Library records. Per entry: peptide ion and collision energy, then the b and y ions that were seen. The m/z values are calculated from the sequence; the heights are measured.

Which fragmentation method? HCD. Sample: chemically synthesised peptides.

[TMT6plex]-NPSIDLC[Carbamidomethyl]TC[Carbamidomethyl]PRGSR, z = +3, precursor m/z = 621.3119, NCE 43
175.12 38 y1
262.15 4 y2
286.67 10 y5^2
319.17 23 y3
344.21 100 b1
366.68 5 y6^2
417.21 6 y7^2
497.22 6 y8^2
528.30 43 b3
553.76 52 y9^2
572.33 6 y5
611.28 4 y10^2
641.38 10 b4
667.82 2 y11^2
711.33 4 y12^2
732.36 2 y6
756.41 56 b5
759.86 13 y13^2
833.40 2 y7
869.49 6 b6
993.44 2 y8
1029.52 1 b7
1106.52 1 y9
1221.55 2 y10

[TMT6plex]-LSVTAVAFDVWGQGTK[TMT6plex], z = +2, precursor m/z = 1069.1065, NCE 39
343.25 75 b1
376.28 48 y1
430.29 100 b2
477.32 40 y2
529.35 54 b3
534.34 67 y3
630.40 82 b4
662.40 15 y4
701.44 98 b5
719.42 60 y5
800.51 66 b6
871.55 39 b7
905.50 54 y6
1004.57 30 y7
1133.64 55 b9
1232.71 17 b10

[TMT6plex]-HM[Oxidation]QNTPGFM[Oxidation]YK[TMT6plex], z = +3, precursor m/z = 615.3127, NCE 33
257.64 4 b2^2
321.67 12 b3^2
343.69 9 y3^2
367.23 26 b1
376.28 61 y1
378.69 47 b4^2
417.23 5 y4^2
429.21 29 b5^2
477.74 2 b6^2
494.26 100 y6^2
506.25 16 b7^2
514.26 15 b2
539.34 77 y2
544.79 7 y7^2
579.78 5 b8^2
642.32 12 b3
686.37 32 y3
756.37 20 b4
833.44 8 y4
857.41 35 b5
890.46 17 y5
987.52 27 y6
1011.49 3 b7

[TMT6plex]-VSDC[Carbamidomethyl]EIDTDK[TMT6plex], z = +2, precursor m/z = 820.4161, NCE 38
329.24 44 b1
376.28 100 y1
416.27 14 b2
491.30 11 y2
531.30 53 b3
592.35 41 y3
691.33 7 b4
707.38 16 y4
933.45 7 b6
949.50 3 y6
1048.48 24 b7
1109.53 10 y7
1149.53 2 b8
1224.56 3 y8
1264.56 11 b9
1311.59 10 y9

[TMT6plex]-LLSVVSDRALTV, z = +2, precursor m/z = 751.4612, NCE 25
219.13 26 y2
343.25 98 b1
456.34 71 b2
543.37 31 b3
550.34 51 b8^2
559.36 100 y5
585.86 16 b9^2
642.40 77 b10^2
674.38 7 y6
692.92 91 b11^2
741.51 30 b5
761.42 26 y7
828.54 11 b6
860.48 29 y8
943.57 63 b7
959.55 13 y9
1046.58 43 y10
1159.67 43 y11

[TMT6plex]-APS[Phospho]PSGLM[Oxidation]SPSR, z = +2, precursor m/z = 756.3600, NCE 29
175.12 9 y1
301.21 100 b1
359.20 8 y3
398.26 2 b2
446.24 6 y4
474.23 1 y9^2
565.26 9 b3
593.27 3 y5
606.26 5 y11^2
706.36 3 y6
749.34 2 b5
763.38 5 y7
850.41 1 y8
919.45 2 b7
947.46 39 y9
1066.48 1 b8
1211.51 7 y11